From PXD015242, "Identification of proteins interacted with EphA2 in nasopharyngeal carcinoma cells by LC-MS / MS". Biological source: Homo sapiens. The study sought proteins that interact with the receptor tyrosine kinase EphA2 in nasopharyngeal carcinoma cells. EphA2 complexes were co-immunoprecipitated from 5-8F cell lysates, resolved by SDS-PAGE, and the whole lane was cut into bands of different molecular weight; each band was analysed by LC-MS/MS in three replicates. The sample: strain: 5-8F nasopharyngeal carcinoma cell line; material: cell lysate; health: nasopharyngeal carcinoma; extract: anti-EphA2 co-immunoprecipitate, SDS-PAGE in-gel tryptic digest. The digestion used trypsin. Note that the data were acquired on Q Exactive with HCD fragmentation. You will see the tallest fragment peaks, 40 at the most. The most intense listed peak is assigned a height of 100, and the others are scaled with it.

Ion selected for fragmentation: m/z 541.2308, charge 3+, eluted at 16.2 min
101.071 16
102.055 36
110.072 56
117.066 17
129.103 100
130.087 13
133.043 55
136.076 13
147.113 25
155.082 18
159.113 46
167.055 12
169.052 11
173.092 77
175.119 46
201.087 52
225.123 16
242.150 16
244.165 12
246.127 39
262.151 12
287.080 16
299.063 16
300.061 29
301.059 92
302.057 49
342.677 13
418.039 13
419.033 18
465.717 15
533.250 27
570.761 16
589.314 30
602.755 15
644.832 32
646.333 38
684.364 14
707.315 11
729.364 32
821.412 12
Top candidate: GSC[Carbamidomethyl]LNC[Carbamidomethyl]HM[Oxidation]LTC[Carbamidomethyl]PR
Confidence: 90%
Molecular formula: C62H104N22O21S4
Theoretical neutral mass: 1620.6629 Da
Mass error: +4.7 ppm
Intensity explained: 24%
Species: Homo sapiens
Observed mass: 1620.671 Da
Residues the ladder does not order: G1-L4, N5-C6, H7-M8, T10-P12
Ion assignments:
- imm H, 110.072
- a2, 117.066
- imm C(cam), 133.043
- y1, 175.119
- b3-H2O, 287.080
- y7 2+, 465.717
- y4, 533.250
- y9 2+, 602.755
- y5, 646.333